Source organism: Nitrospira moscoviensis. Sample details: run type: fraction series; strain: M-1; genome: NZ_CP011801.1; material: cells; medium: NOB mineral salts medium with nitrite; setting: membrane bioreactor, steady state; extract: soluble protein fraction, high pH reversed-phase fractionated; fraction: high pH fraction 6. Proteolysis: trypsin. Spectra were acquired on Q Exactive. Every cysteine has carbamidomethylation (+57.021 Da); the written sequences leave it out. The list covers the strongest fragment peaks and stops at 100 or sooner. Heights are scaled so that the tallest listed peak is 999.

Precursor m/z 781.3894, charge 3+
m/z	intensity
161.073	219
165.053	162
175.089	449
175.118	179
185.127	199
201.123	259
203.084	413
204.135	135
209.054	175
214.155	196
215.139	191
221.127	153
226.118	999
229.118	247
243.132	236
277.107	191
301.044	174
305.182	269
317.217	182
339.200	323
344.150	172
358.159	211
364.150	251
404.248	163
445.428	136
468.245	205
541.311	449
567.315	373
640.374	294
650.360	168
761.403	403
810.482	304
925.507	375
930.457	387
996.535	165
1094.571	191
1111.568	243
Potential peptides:
- GMPQIEVTFDIDAN(+0.98)GIVHVSAK, probability 0.90
Mods: deamidation on N14
Bond coverage: 8 of 21
Precursor neutral mass: 2341.146 Da
Stretches of unproven order: G1-I11, G15-I16, S20-K22
Fragment assignments: y3+ +SAK 305.182; y4+ +V 404.248; y5+ +H 541.311; y6+ +V 640.374; y8+ +GI 810.482; y9+ +N(+0.98) 925.507; y10+ +A 996.535; y11+ +D 1111.568; y2-NH3+ 201.123; a2+ 161.073; PQI internal 339.200; TFD internal 364.150; PQIE internal 468.245; PQIEV internal 567.315